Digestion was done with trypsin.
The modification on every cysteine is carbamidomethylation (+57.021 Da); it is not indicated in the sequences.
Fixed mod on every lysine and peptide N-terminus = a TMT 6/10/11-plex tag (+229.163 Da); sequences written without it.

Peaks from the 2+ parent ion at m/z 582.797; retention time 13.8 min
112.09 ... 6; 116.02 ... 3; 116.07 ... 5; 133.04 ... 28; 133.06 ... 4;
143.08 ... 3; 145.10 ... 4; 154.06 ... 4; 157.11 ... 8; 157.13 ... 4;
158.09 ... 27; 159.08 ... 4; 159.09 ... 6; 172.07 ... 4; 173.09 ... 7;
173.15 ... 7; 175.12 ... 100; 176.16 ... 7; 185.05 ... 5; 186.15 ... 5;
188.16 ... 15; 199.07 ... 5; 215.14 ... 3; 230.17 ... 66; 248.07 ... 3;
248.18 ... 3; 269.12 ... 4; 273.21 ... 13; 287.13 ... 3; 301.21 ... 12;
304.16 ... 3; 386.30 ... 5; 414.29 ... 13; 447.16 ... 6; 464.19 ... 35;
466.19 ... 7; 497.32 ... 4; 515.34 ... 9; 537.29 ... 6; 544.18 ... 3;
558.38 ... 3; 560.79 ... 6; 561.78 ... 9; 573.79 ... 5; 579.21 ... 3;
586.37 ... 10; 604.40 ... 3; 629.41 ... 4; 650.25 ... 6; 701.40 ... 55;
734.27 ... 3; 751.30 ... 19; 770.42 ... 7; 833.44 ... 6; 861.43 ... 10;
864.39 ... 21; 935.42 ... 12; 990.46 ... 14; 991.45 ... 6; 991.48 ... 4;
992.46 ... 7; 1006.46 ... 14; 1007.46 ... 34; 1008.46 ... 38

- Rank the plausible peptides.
  1. AITADCER: high

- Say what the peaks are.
  y1 175.12
y2 304.16
y3 464.19
y4 579.21
y5 650.25
y6 751.30
y7 864.39
b1 301.21
b2 414.29
b3 515.34
b4 586.37
b5 701.40
b6 861.43
y1-H2O 157.11
y1-NH3 158.09
y2-NH3 287.13
y3-NH3 447.16
y6-NH3 734.27
b3-H2O 497.32
a1 273.21
a2 386.30
a4 558.38
a6 833.44
precursor-H2O++ 573.79
TA-CO internal 145.10
TA internal 173.09
IT internal 215.14
imm. R-NH3 112.09
imm. C(cam) 133.04
whole tag 230.17
y1-NH3 isotope 159.09

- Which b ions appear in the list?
  b1, b2, b3, b4, b5 and b6.

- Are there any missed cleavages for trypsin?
  No.

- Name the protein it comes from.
  aspartate--tRNA ligase (HaLaN_06296, A0A699YV59, Haematococcus lacustris), residues 270 to 277; number of other genes with the same peptide: 1.

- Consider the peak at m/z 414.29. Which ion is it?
  The m/z 414.29 peak is b2, meaning the first 2 residues (AI), charge 1+.